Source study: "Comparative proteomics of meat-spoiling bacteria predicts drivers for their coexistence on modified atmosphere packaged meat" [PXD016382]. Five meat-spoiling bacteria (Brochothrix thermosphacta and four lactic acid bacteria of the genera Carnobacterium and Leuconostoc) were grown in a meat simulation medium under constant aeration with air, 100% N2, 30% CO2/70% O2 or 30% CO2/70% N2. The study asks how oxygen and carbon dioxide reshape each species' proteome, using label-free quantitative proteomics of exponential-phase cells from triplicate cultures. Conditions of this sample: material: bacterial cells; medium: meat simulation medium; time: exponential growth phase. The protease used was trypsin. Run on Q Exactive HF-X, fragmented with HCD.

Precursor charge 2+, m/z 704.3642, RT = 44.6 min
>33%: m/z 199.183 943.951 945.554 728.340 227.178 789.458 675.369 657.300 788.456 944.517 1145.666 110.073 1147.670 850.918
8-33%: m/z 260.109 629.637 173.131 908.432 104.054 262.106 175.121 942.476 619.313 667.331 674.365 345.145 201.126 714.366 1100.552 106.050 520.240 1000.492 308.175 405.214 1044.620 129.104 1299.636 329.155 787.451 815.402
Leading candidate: unknown